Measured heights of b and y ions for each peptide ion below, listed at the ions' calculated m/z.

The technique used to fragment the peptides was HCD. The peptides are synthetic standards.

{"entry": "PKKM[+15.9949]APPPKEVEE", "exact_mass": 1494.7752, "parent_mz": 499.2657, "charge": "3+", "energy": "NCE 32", "peaks": [[148.0604, 94, "y1"], [226.1550, 31, "b2"], [277.1030, 8, "y2"], [286.6649, 19, "b5^2"], [335.1913, 95, "b6^2"], [383.7177, 62, "b7^2"], [414.2109, 11, "y7^2"], [432.2440, 9, "b8^2"], [462.7373, 40, "y8^2"], [496.2915, 14, "b9^2"], [560.8128, 26, "b10^2"], [572.3225, 37, "b5"], [610.3470, 46, "b11^2"], [633.3090, 10, "y5"], [669.3752, 20, "b6"], [674.8683, 51, "b12^2"], [699.8685, 10, "y12^2"], [730.3618, 82, "y6"], [766.4280, 8, "b7"], [827.4146, 100, "y7"], [924.4673, 25, "y8"]]}

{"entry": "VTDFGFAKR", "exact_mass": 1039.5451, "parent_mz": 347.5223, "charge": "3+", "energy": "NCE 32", "peaks": [[175.1190, 69, "y1"], [201.1234, 5, "b2"], [261.1634, 6, "y4^2"], [289.6741, 14, "y5^2"], [303.2139, 10, "y2"], [363.2083, 15, "y6^2"], [374.2510, 31, "y3"], [420.7218, 4, "y7^2"], [521.3195, 26, "y4"], [578.3409, 100, "y5"], [725.4093, 47, "y6"], [840.4363, 13, "y7"]]}

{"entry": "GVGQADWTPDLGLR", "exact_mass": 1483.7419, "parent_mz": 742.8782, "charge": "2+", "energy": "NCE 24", "peaks": [[157.0972, 16, "b2"], [175.1190, 6, "y1"], [214.1186, 4, "b3"], [288.2030, 2, "y2"], [342.1772, 15, "b4"], [345.2245, 14, "y3"], [413.2143, 15, "b5"], [458.3085, 15, "y4"], [528.2413, 12, "b6"], [572.2933, 1, "y10^2"], [573.3355, 3, "y5"], [636.3226, 7, "y11^2"], [664.8333, 18, "y12^2"], [670.3882, 100, "y6"], [714.3206, 17, "b7"], [771.4359, 70, "y7"], [815.3682, 18, "b8"], [957.5153, 43, "y8"], [1027.4480, 2, "b10"], [1072.5422, 57, "y9"], [1140.5320, 3, "b11"], [1143.5793, 53, "y10"], [1271.6378, 2, "y11"], [1310.6376, 1, "b13"], [1328.6593, 6, "y12"]]}

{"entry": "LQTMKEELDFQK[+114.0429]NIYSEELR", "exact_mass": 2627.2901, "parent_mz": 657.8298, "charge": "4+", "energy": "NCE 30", "peaks": [[175.1190, 6, "y1"], [242.1499, 29, "b2"], [288.2030, 11, "y2"], [317.1638, 1, "y5^2"], [343.1976, 5, "b3"], [398.6954, 4, "y6^2"], [417.2456, 11, "y3"], [430.7128, 1, "b7^2"], [474.2381, 1, "b4"], [544.7682, 3, "b9^2"], [546.2882, 15, "y4"], [618.3025, 2, "b10^2"], [633.3203, 92, "y5"], [682.3317, 2, "b11^2"], [697.3572, 4, "y10^2"], [719.0270, 3, "y16^3"], [770.8914, 6, "y11^2"], [796.3835, 100, "y6"], [803.4007, 3, "b12^2"], [828.4048, 5, "y12^2"], [839.0760, 2, "y19^3"], [860.4182, 18, "b7"], [884.9468, 2, "y13^2"], [909.4677, 17, "y7"], [916.9642, 4, "b14^2"], [973.5023, 4, "b8"], [1013.9894, 2, "y15^2"], [1023.5106, 19, "y8"], [1078.0370, 3, "y16^2"], [1088.5293, 7, "b9"], [1235.5977, 2, "b10"], [1265.6484, 4, "y9"], [1363.6562, 2, "b11"]]}

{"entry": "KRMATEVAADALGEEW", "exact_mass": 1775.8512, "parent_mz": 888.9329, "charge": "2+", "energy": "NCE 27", "peaks": [[205.0972, 21, "y1"], [285.2033, 3, "b2"], [334.1397, 22, "y2"], [416.2438, 1, "b3"], [444.2420, 3, "b8^2"], [463.1823, 4, "y3"], [479.7606, 4, "b9^2"], [487.2809, 3, "b4"], [520.2038, 12, "y4"], [537.2740, 23, "b10^2"], [572.7926, 41, "b11^2"], [588.3286, 4, "b5"], [629.3347, 30, "b12^2"], [633.2878, 13, "y5"], [657.8453, 21, "b13^2"], [704.3250, 12, "y6"], [717.3712, 15, "b6"], [722.3666, 58, "b14^2"], [786.8879, 100, "b15^2"], [816.4396, 27, "b7"], [819.3519, 3, "y7"], [887.4767, 22, "b8"], [890.3890, 3, "y8"], [958.5139, 19, "b9"], [961.4261, 4, "y9"], [1060.4945, 1, "y10"], [1073.5408, 37, "b10"], [1144.5779, 27, "b11"], [1257.6620, 31, "b12"], [1314.6835, 8, "b13"], [1443.7261, 9, "b14"]]}

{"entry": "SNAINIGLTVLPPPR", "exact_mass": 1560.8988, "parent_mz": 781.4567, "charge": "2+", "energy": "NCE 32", "peaks": [[175.1190, 2, "y1"], [202.0822, 28, "b2"], [272.1717, 3, "y2"], [273.1194, 61, "b3"], [369.2245, 10, "y3"], [386.2034, 10, "b4"], [466.2773, 100, "y4"], [500.2463, 11, "b5"], [579.3613, 20, "y5"], [613.3304, 11, "b6"], [670.3519, 2, "b7"], [678.4297, 12, "y6"], [779.4774, 28, "y7"], [783.4359, 2, "b8"], [884.4836, 1, "b9"], [892.5615, 11, "y8"], [949.5829, 91, "y9"], [983.5520, 1, "b10"], [1062.6670, 20, "y10"], [1176.7100, 46, "y11"], [1289.7939, 7, "y12"], [1360.8311, 2, "y13"]]}

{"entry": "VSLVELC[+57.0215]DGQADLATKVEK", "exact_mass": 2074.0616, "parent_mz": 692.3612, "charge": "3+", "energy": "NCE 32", "peaks": [[147.1128, 14, "y1"], [187.1077, 37, "b2"], [276.1554, 17, "y2"], [300.1918, 32, "b3"], [375.2238, 16, "y3"], [399.2602, 5, "b4"], [503.3188, 16, "y4"], [580.3195, 17, "y11^2"], [604.3665, 21, "y5"], [637.8329, 14, "y12^2"], [675.4036, 34, "y6"], [717.8483, 54, "y13^2"], [774.3903, 63, "y14^2"], [788.4876, 25, "y7"], [838.9116, 100, "y15^2"], [888.4459, 61, "y16^2"], [903.5146, 30, "y8"], [944.9879, 24, "y17^2"], [974.5517, 45, "y9"], [988.5039, 31, "y18^2"], [1159.6317, 37, "y11"], [1274.6587, 20, "y12"], [1434.6893, 16, "y13"], [1547.7734, 3, "y14"]]}

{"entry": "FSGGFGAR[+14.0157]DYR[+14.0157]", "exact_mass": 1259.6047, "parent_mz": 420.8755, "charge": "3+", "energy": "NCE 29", "peaks": [[189.1346, 9, "y1"], [235.1077, 5, "b2"], [352.1979, 27, "y2"], [383.2037, 2, "y6^2"], [456.7379, 3, "y7^2"], [467.2249, 3, "y3"], [485.2487, 6, "y8^2"], [513.7594, 67, "y9^2"], [557.2755, 100, "y10^2"]]}

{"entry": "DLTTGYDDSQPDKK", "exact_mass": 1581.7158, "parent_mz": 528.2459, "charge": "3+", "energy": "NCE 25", "peaks": [[147.1128, 2, "y1"], [229.1183, 25, "b2"], [275.2078, 8, "y2"], [330.1660, 5, "b3"], [351.6927, 3, "y6^2"], [409.2061, 2, "y7^2"], [487.2875, 10, "y4"], [548.2513, 4, "y9^2"], [576.7620, 25, "y10^2"], [627.2858, 40, "y11^2"], [651.2985, 4, "b6"], [677.8097, 100, "y12^2"], [702.3781, 2, "y6"], [817.4050, 1, "y7"], [932.4319, 2, "y8"], [1152.5167, 2, "y10"]]}